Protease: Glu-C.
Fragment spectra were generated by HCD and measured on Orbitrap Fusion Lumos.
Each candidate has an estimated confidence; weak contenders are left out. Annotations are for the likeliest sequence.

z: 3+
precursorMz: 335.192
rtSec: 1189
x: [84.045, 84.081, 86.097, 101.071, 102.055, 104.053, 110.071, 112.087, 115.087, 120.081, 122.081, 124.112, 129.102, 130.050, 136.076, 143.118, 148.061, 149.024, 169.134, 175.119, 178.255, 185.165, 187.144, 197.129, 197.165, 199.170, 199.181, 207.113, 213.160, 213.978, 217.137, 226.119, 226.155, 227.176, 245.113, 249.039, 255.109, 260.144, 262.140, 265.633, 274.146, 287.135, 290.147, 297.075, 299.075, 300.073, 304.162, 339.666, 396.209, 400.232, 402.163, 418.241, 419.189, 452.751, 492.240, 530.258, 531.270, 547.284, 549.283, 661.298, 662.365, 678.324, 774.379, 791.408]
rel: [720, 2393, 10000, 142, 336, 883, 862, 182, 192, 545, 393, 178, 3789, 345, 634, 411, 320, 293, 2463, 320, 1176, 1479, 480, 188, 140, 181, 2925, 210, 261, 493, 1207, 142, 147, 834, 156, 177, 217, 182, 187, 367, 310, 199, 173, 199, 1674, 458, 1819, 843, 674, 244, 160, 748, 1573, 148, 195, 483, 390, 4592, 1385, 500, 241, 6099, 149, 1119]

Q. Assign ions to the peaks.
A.
y1: 148.061
y2: 304.162
y3: 419.189
y4: 547.284
y4++: 274.146
y5: 678.324
y5++: 339.666
y6: 791.408
y6++: 396.209
y7++: 452.751
b2: 213.160
y1-H2O: 130.050
y2-NH3: 287.135
y3-NH3: 402.163
y4-NH3: 530.258
y4-NH3++: 265.633
y5-NH3: 661.298
y6-NH3: 774.379
a2: 185.165
internal LL-CO: 199.181
internal LL: 227.176
internal MK: 260.144
internal KDR: 400.232
internal MKDR: 531.270
imm. E-H2O: 84.045
imm. K-NH3: 84.081
imm. L/I: 86.097
imm. E: 102.055
imm. M: 104.053
imm. R-NH3: 112.087

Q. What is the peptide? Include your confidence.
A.
- VLLMKDRE [almost certain]